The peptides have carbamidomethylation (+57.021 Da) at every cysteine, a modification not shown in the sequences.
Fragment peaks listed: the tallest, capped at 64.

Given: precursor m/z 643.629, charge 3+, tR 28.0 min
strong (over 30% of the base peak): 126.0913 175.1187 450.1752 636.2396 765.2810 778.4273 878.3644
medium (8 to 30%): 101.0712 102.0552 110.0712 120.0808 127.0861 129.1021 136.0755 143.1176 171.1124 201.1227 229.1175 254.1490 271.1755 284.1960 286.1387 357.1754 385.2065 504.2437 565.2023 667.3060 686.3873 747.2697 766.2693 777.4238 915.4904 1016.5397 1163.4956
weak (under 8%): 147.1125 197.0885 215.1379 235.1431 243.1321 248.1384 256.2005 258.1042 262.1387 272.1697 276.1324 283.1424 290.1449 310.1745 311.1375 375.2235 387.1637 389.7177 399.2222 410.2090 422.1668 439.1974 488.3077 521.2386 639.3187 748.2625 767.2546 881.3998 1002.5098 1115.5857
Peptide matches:
1) VEQFYVDK(ac)LEADCDR	0.99
Modified residues: acetylation on K8
Elemental formula: C83H125N21O30S
Intensity explained: 69%
Bonds covered: 13 of 14
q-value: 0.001
Source protein: Corrinoid adenosyltransferase (SCO5381, Q9K4D0)
Location: 91-105
Protein's organism: Streptomyces coelicolor
Order not shown by the fragments: V1-E2
Annotation: 175.1187 is y1+; 290.1449 is y2+; 450.1752 is y3+; 565.2023 is y4+; 636.2396 is y5+; 765.2810 is y6+; 878.3644 is y7+; 1163.4956 is y9+; 229.1175 is b2+; 357.1754 is b3+; 504.2437 is b4+; 667.3060 is b5+; 881.3998 is b7+; 747.2697 is y6-H2O+; 201.1227 is a2+; 215.1379 is internal-LE-CO; 243.1321 is internal-LE; 248.1384 is internal-QF-CO; 256.2005 is internal-K(ac)L-CO; 276.1324 is internal-QF; 283.1424 is internal-FY-CO; 284.1960 is internal-K(ac)L; 286.1387 is internal-DK(ac); 311.1375 is internal-FY; 385.2065 is internal-VDK(ac); 399.2222 is internal-DK(ac)L; 410.2090 is internal-FYV; 439.1974 is internal-QFY; 101.0712 is imm(Q); 102.0552 is imm(E); 120.0808 is imm(F); 126.0913 is imm(K(ac)-NH3); 136.0755 is imm(Y); 143.1176 is imm(K(ac))

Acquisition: The origin of the sample is Streptomyces coelicolor. Experimental condition: strain: M145; material: mycelium cells; medium: TSB with 50 mM glucose; time: log phase, 2 days. The proteins underwent trypsin digestion. Data were collected with HCD fragmentation on Q Exactive HF-X.